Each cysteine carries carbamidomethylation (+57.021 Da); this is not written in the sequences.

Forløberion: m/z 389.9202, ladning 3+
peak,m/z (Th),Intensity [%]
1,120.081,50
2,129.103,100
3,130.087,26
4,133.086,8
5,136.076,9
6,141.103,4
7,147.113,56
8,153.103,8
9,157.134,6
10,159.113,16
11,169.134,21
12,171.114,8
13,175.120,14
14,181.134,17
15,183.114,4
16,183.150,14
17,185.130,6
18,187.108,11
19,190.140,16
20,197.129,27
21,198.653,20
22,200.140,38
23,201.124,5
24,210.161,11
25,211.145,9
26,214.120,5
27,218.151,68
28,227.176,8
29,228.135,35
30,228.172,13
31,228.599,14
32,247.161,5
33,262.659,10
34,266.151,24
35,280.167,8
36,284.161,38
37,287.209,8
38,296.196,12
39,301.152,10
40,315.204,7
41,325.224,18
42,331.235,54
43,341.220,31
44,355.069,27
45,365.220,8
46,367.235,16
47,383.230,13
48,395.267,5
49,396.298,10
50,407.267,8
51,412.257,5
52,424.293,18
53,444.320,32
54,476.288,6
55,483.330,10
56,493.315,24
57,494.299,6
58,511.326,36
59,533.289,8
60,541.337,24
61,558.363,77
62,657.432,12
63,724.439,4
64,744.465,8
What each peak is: y1 at 147.113 | y2 at 218.151 | y3 at 331.235 | y4 at 444.320 | y5 at 558.363 | y6 at 657.432 | y7 at 744.465 | b2 at 228.172 | b3 at 325.224 | b4 at 424.293 | b5 at 511.326 | b7 at 724.439 | y1-H2O at 129.103 | y1-NH3 at 130.087 | y2-H2O at 200.140 | y2-NH3 at 201.124 | y5-NH3 at 541.337 | b2-H2O at 210.161 | b2-NH3 at 211.145 | b4-NH3 at 407.267 | b5-H2O at 493.315 | b5-NH3 at 494.299 | b5-H2O 2+ at 247.161 | a4 at 396.298 | a5 at 483.330 | internal LA-CO at 157.134 | internal VS-CO at 159.113 | internal VP-CO at 169.134 | internal LA at 185.130 | internal VS at 187.108 | internal VP at 197.129 | internal VN at 214.120 | internal LL at 227.176 | internal NL at 228.135 | internal PVS-H2O at 266.151 | internal PVS at 284.161 | internal VPV at 296.196 | internal SVN at 301.152 | internal NLL at 341.220 | internal VPVS at 383.230 | internal NLLA at 412.257
Best hit: KVPVSVNLLAK
Assignment confidence: very high, 99%
PTMs: none; Calculated monoisotopic mass: 1166.7387 Da; Bonds covered: 9 of 10; Protein: Ribosomal L1 domain-containing protein 1 (Rsl1d1, Q8BVY0); Taxon: Mus musculus; Measured neutral mass: 1166.739 Da

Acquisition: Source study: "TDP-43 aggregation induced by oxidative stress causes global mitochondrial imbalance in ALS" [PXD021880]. The analysed material came from Mus musculus. Enzyme: trypsin. The instrument used was Q Exactive HF. The peak lists were processed by MaxQuant, which moves fragments of known charge to their 1+ m/z.